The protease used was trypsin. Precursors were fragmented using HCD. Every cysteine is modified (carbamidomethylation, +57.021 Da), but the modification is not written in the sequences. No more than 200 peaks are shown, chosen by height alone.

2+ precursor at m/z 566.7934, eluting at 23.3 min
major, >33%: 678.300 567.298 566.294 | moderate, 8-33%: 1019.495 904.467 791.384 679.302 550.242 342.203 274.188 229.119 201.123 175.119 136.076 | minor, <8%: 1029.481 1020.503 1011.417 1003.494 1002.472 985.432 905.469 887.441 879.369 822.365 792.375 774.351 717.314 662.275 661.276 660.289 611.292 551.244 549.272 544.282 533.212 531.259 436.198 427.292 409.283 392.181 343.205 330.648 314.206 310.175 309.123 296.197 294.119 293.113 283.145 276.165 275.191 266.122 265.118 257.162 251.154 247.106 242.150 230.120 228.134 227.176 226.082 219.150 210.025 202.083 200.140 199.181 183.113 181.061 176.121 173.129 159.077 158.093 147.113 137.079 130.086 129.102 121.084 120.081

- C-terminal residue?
  Residue: arginine (R).

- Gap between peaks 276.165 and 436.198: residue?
  Gap 160.033: cysteine (C) with carbamidomethylation, residue mass 160.031.

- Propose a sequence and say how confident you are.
  IDLIQNCTR - 0.99

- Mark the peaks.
  678.300: y5
791.384: y6
229.119: b2
1019.495: y8
550.242: y4
175.119: y1
342.203: b3
904.467: y7
201.123: a2
679.302: y5 13C
199.181: internal LI-28
1020.503: y8 13C
661.276: y5-17
905.469: y7 13C
436.198: y3
660.289: y5-18
551.244: y4 13C
276.165: y2
158.093: y1-17
230.120: b2 13C
343.205: b3 13C
242.150: internal IQ
1002.472: y8-17
330.648: y5-18(2+)
887.441: y7-17
774.351: y6-17
662.275: y5-17 13C
176.121: y1 13C
533.212: y4-17
227.176: internal LI
314.206: a3

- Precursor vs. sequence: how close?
  From the calculated m/z, 566.7926, an error of +1.4 ppm follows.

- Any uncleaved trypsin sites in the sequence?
  Zero missed sites.